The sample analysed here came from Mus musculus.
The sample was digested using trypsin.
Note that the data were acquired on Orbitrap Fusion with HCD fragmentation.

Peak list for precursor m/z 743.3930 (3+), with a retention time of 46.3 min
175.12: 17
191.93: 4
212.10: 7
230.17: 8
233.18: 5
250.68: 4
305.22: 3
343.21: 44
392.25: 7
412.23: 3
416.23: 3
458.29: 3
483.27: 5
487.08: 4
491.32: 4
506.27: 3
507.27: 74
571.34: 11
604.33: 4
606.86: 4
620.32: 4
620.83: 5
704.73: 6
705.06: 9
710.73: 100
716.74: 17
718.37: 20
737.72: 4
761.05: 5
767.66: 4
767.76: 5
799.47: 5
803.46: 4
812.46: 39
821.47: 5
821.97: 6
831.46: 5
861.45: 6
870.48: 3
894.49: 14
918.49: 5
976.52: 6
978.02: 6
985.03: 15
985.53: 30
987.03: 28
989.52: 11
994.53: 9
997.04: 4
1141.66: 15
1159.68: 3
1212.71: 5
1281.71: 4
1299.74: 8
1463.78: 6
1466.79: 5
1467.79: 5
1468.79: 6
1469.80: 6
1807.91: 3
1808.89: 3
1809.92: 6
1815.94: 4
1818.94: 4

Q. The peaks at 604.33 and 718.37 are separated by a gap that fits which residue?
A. The distance between the peaks is 114.04, which fits the residue mass of asparagine (N), 114.04.

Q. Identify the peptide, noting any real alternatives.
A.
  (tmtpro)-SDPNLSAPEK(tmtpro)AS(ph)PAR [very high, 99%]

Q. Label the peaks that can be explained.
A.
175.12	y1
212.10	internal-PN
305.22	cleaved tag
343.21	y3
392.25	b1
412.23	y4-H3PO4
458.29	y6-H3PO4++
483.27	y5-H3PO4
507.27	b2
571.34	y8-H3PO4++
604.33	b3
606.86	y9-H3PO4++
620.32	y8++
620.83	y8++ isotope
710.73	p-H3PO4+++
718.37	b4
737.72	p-NH3+++
803.46	a5
812.46	y13-H3PO4++
831.46	b5
861.45	y13++
894.49	b12-H3PO4++
918.49	b6
989.52	b7
1141.66	y8-H3PO4
1212.71	y9-H3PO4
1299.74	y10-H3PO4

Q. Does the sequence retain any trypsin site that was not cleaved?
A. 1, located after K10.

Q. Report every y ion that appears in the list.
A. y1, y3, y8 and y13.

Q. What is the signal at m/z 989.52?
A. m/z 989.52 is assigned as b7, that is, the first 7 residues (SDPNLSA), charge 1+.

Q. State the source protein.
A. Isoform 2 of Dedicator of cytokinesis protein 4 (Dock4, P59764-2), residues 1759 to 1773.